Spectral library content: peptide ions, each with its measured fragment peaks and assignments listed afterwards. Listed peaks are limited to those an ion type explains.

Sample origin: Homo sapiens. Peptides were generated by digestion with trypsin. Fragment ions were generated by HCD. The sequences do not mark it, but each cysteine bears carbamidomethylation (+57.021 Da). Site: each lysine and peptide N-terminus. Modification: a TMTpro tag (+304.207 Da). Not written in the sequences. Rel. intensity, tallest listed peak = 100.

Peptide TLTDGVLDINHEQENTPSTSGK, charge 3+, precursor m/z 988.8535
<peaks>
110.071	85 imm H
252.109	8 internal NH
267.108	8 internal HE
305.214	15 cleaved tag
381.150	6 internal NHE
406.262	22 b1
451.321	19 y1
508.342	28 y2
519.346	17 b2
595.374	25 y3
620.394	13 b3
696.420	17 y4
735.420	43 b4
742.405	13 b11(2+)
742.907	16 b11(2+) 13C
783.450	15 y5
792.442	30 b5
806.931	15 b12(2+)
863.521	10 a6
870.954	6 b13(2+)
871.458	13 b13(2+) 13C
880.505	100 y6
891.511	35 b6
981.555	16 y7
1004.597	16 b7
1095.602	12 y8
1096.604	14 y8 13C
1119.621	44 b8
1120.622	59 b8 13C
1207.612	6 y9-17
1224.639	7 y9
1225.635	9 y9 13C
1232.709	8 b9
1346.743	21 b10
1347.749	33 b10 13C
1352.687	9 y10
</peaks>
Confidence: confident

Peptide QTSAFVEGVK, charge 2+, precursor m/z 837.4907
<peaks>
120.081	7 imm F
305.215	38 cleaved tag
405.279	26 a1
407.191	4 internal TSAF
433.274	75 b1
451.321	100 y1
506.324	6 a2
534.321	29 b2
550.388	19 y2
593.356	8 a3
603.342	10 b3-18
607.410	79 y3
621.352	38 b3
664.395	19 a4
674.379	10 b4-18
692.390	76 b4
718.442	13 y4-18
736.453	56 y4
811.464	25 a5
821.445	5 b5-18
822.435	4 b5-17
828.480	7 p-18(2+)
835.521	33 y5
839.458	97 b5
910.531	11 a6
938.525	62 b6
982.588	25 y6
1039.570	5 a7
1053.625	15 y7
1067.568	50 b7
1124.589	38 b8
1140.654	15 y8
1195.658	7 a9
1223.659	28 b9
1241.699	25 y9
</peaks>
Confidence: confident

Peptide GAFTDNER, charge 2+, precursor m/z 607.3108
<peaks>
112.087	7 imm R-17
120.081	8 imm F
158.092	11 y1-17
175.119	69 y1
287.134	4 y2-17
304.161	8 y2
305.215	6 cleaved tag
362.238	7 b1
401.177	16 y3-17
405.279	3 a2
418.204	100 y3
433.275	20 b2
516.203	5 y4-17
533.230	7 y4
552.347	3 a3
580.343	18 b3
617.252	3 y5-17
634.279	6 y5
663.376	3 b4-18
681.388	6 b4
781.343	6 y6
796.417	25 b5
852.381	4 y7
910.465	6 b6
</peaks>
Confidence: confident

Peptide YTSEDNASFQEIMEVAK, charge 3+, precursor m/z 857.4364
<peaks>
120.081	65 imm F
207.112	10 internal SF-28
230.077	6 internal DN
230.113	5 internal QE-28
235.107	8 internal SF
240.097	7 internal QE-18
258.108	29 internal QE
261.090	12 internal ME
276.134	21 internal FQ
305.215	12 cleaved tag
363.166	6 internal SFQ
371.192	7 internal QEI
405.176	12 internal FQE
451.321	66 y1
468.279	18 b1
492.208	5 internal SFQE
522.357	100 y2
569.326	15 b2
621.426	37 y3
656.358	12 b3
732.458	6 y4-18
750.468	28 y4
785.400	21 b4
881.508	30 y5
900.426	31 b5
994.591	7 y6
1014.469	25 b6
1057.511	6 a7
1085.505	37 b7
1154.527	26 b8-18
1155.528	28 b8-18 13C
1172.537	35 b8
1301.597	9 b9-18
1302.595	12 b9-18 13C
1319.605	12 b9
1320.608	13 b9 13C
</peaks>
Confidence: confident

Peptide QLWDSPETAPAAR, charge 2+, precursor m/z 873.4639
<peaks>
158.092	12 y1-17
175.119	88 y1
240.134	14 internal APA
305.215	55 cleaved tag
397.220	32 y4-17
405.277	22 a1
414.246	31 y4
433.274	97 b1
485.281	13 y5
518.364	14 a2
546.357	42 b2
586.332	35 y6
732.435	13 b3
812.422	17 y8
847.464	38 b4
848.471	38 b4 13C
899.457	100 y9
934.491	18 b5
1014.479	13 y10
1314.646	19 b9-18
1315.648	50 b9-17
</peaks>
Confidence: confident